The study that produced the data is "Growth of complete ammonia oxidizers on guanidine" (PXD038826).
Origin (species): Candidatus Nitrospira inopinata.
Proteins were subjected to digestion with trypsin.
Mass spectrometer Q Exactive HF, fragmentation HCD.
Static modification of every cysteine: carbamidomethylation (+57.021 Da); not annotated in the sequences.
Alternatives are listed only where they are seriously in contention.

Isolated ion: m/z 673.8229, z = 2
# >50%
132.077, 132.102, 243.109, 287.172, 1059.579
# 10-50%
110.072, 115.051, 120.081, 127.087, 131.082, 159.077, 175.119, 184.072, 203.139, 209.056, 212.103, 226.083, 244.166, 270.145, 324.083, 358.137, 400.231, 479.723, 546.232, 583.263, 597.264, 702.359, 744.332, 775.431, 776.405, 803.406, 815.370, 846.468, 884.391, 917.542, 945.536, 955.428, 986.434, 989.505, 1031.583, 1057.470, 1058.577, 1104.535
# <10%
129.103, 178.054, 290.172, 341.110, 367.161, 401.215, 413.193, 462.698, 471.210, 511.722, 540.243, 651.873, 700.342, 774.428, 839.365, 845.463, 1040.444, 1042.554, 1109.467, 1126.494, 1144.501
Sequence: NQDSVTHGFASAL
Certainty: 99%
Other possibilities: none found
Monoisotopic mass: 1345.6262 Da; Intensity explained: 31%; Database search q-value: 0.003; Taxon: Candidatus Nitrospira; Cleavage: one end was not made by the enzyme; Order taken from the database: N1-Q2, S4-V5, H7-G8
Annotated peaks:
mz,ion
110.072,imm H
120.081,imm F
132.102,y(1)
203.139,y(2)
226.083,b(2)-NH3
243.109,b(2)
290.172,y(3)
341.110,b(3)-NH3
358.137,b(3)
413.193,int. HGFA
702.359,y(7)
803.406,y(8)
839.365,b(8)
986.434,b(9)
989.505,y(10)
1040.444,b(10)-NH3
1057.470,b(10)
1104.535,y(11)
1126.494,b(11)-H2O
1144.501,b(11)